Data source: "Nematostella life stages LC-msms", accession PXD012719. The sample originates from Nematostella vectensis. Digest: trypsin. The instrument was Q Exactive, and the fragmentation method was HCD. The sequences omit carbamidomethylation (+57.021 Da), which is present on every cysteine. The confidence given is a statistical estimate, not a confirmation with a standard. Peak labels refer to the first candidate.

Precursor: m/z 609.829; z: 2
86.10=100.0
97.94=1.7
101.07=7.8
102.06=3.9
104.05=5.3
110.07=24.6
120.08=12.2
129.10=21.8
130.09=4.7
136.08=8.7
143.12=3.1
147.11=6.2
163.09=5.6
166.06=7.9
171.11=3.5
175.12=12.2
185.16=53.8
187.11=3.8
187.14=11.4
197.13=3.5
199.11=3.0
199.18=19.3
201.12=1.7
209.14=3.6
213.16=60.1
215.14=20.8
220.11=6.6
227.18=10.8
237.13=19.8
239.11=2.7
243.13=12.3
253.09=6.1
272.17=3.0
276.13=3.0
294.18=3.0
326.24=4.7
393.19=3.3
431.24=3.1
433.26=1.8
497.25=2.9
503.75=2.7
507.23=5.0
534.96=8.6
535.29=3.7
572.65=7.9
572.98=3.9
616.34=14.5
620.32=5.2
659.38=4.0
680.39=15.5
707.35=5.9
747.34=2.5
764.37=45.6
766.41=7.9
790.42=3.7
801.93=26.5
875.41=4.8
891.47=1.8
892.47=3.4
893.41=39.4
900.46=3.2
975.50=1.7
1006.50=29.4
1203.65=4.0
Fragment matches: 175.12 is y1 +R | 393.19 is y3 +SM | 507.23 is y4 +N | 620.32 is y5 +I | 707.35 is y6 +S | 764.37 is y7 +G | 893.41 is y8 +E | 1006.50 is y9 +I | 503.75 is y9²⁺ | 213.16 is b2 +VL | 326.24 is b3 +I | 747.34 is y7-NH3 | 875.41 is y8-H2O | 185.16 is a2 | 199.18 is internal LI-CO | 201.12 is internal SI | 215.14 is internal IE-CO | 227.18 is internal LI | 243.13 is internal IE | 86.10 is Imm-L/I | 102.06 is Imm-E | 104.05 is Imm-M
Peptide: VLIEGSINSMR - 99%
PTMs: none
Formula: C51H91N15O17S
Monoisotopic mass: 1217.6438 Da
Cleavages seen: 8 of 10
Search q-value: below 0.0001
Observed mass: 1217.643 Da